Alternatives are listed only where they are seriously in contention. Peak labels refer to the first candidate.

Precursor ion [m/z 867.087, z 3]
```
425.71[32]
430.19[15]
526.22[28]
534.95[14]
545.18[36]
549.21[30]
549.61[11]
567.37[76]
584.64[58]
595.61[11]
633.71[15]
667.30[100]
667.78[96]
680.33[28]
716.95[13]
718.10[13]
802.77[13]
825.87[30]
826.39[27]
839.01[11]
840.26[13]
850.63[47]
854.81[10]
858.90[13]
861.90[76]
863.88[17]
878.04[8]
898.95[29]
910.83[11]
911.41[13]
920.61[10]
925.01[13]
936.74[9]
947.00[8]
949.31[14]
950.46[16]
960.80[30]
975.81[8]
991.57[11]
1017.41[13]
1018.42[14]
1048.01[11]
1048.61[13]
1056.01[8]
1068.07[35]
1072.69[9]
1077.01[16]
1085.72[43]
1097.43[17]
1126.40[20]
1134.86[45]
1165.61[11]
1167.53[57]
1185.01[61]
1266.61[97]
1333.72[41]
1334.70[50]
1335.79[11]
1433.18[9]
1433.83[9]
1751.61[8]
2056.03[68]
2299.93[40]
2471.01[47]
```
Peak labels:
ion	m/z
y5	567.37
y8	850.63
y8++	425.71
y11	1165.61
y13	1333.72
y13++	667.30
y14++	716.95
y16++	825.87
y17++	861.90
y18++	911.41
y19++	947.00
b5	545.18
b9	949.31
b11	1167.53
b11++	584.64
b12	1266.61
b12++	633.71
b14++	718.10
b19++	960.80
b20++	1017.41
b22++	1134.86
b23++	1185.01
b4 or y4	430.19
b10++ or y5-H2O	549.21
y6 or a6	680.33
y21++ or b21++	1085.72
Likeliest peptide: KGDEDYAVAFAVPADAEGLIHVVGR (almost certain)
Modifications: none
Intensity explained: 57%
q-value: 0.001
From protein: HpaB: predicted 4-hydroxyphenylacetate 3-hydroxylase (hpaB, K0NI12)
Location: 209-233
Organism: Desulfobacula toluolica
Order not shown by the fragments: K1-D5, F10-A11, P13-A14, D15-E17, G18-L19, H21-V22, G24-R25

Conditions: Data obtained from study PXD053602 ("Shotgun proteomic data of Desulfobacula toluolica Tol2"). The sample was taken from Desulfobacula toluolica Tol2. Cell pellets lysed in urea/thiourea buffer, reduced, alkylated, trypsin digested in solution; 1 µg peptides separated by nanoLC (25 cm C18, 240-min gradient) and analysed on an amaZon speed ETD ion trap, positive mode, top-20 MS/MS. Sample conditions: strain: Tol2; material: cells. The protein sample was treated with trypsin for digestion. Source instrument: Bruker Daltonics amaZon series. Fragments were measured at unit resolution, so match them within 0.5 m/z.